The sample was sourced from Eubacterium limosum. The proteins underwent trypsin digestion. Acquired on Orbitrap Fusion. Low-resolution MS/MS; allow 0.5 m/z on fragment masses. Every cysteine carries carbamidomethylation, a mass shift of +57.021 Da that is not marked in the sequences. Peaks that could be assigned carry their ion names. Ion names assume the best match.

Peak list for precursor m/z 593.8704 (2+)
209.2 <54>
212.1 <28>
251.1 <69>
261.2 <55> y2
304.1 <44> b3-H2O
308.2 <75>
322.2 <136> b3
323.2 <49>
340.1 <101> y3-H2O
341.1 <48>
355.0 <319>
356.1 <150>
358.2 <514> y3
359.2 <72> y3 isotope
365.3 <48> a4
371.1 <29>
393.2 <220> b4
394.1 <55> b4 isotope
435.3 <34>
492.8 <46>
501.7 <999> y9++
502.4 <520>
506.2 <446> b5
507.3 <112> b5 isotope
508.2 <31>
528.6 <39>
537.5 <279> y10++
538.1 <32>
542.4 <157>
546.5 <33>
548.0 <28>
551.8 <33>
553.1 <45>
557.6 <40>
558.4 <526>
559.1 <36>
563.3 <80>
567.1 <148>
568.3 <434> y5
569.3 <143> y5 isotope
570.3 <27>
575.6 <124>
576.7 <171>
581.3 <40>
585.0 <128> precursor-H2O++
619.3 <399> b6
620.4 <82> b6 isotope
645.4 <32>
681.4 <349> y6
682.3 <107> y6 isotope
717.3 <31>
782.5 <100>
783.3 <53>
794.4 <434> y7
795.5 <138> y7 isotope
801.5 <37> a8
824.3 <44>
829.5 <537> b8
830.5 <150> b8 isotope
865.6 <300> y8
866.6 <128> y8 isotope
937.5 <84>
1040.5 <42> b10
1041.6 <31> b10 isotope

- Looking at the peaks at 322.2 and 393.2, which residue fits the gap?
  Taking the difference yields 71.0, in agreement with alanine (A), residue mass 71.0.

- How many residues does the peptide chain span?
  11 amino acid residues.

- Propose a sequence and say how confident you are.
  IAHAILPIPNK, probability 0.99

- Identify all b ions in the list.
  b3, b4, b5, b6, b8 and b10.

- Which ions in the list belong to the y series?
  y2, y3, y5, y6, y7, y8, y9 and y10.

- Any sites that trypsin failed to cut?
  Missed cleavages: none.